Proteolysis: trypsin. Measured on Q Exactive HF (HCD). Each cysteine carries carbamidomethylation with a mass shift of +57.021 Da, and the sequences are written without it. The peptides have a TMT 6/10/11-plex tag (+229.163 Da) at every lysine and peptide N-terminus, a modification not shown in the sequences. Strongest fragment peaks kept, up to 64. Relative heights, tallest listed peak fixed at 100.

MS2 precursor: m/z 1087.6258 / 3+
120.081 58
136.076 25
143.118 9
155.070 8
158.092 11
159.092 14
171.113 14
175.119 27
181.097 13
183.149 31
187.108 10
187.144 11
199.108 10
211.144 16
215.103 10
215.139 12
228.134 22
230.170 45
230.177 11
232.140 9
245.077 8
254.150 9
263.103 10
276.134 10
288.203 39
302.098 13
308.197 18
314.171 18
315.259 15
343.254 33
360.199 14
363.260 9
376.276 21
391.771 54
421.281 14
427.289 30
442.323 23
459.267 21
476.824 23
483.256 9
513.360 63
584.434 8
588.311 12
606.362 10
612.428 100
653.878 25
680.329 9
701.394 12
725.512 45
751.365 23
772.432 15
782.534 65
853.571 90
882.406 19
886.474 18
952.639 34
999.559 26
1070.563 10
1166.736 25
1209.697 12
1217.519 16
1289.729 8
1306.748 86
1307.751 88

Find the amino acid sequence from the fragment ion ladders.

The precursor has m/z 1087.6258 and charge 3+, which gives a neutral mass of 3259.856 Da.

In the y series, reading runs from the C-terminus and begins at water plus a proton (19.018):
y1 175.119: +156.101 = R
y2 232.140: +57.021 = G
y3 360.199: +128.059 = Q
y4 459.267: +99.068 = V
y5 588.311: +129.044 = E
y6 701.394: +113.083 = L/I
y7 772.432: +71.038 = A
y8 886.474: +114.042 = N
y9 999.559: +113.085 = L/I
y11 1209.697: +210.138 = perhaps L/I + P (order unknown)
y12 1306.748: +97.051 = P
Between the last y ion and the whole peptide (MH+): 1954.11 = a gap, left open

Take a proton (1.007) as the start and read the b series from the N-terminus:
b1 343.254: +342.247 = L/I with the terminal +229.16
b2 442.323: +99.069 = V
b3 513.360: +71.037 = A
b4 612.428: +99.068 = V
b5 725.512: +113.084 = L/I
b6 782.534: +57.022 = G
b7 853.571: +71.037 = A
b8 952.639: +99.068 = V
b10 1166.736: +214.097 = perhaps D + V (order unknown)

Joining the ladders at b 1166.736 and y 1306.748: 788.39 = a gap, left open

These singly charged ions give only part of the sequence: LVAVLGAV[214.097][788.39]P[210.138]LNALEVQGR. I and L are not distinguished.

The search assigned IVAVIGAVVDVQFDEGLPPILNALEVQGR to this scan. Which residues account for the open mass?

Gap 214.097 -> VD (214.095)
Gap 788.39 -> VQFDEGL (788.370)
Gap 210.138 -> PI (210.137)
Its calculated mass is 3259.838 Da, and the precursor gives 3259.856.

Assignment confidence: firm, 99%
Peaks accounted for:
imm. F: 120.08
int(VA-CO): 143.12
y1-NH3: 158.09
int(VA): 171.11
y1: 175.12
int(LP-CO): 183.15
int(VD-CO): 187.11
int(LP): 211.14
int(VD): 215.10
int(VQ): 228.13
intact tag: 230.17
y2: 232.14
int(DE): 245.08
int(FD): 263.10
int(QF): 276.13
int(DEG): 302.10
int(LPP): 308.20
int(VVD): 314.17
a1: 315.26
b1: 343.25
y3: 360.20
int(LPPI): 421.28
b2: 442.32
y4: 459.27
b3: 513.36
a4: 584.43
y5: 588.31
int(PPILNA): 606.36
b4: 612.43
y12++: 653.88
y6: 701.39
b5: 725.51
y7: 772.43
b6: 782.53
b7: 853.57
y8: 886.47
b8: 952.64
y9: 999.56
b10: 1166.74
y11: 1209.70
y12-NH3: 1289.73
y12: 1306.75
y12 isotope: 1307.75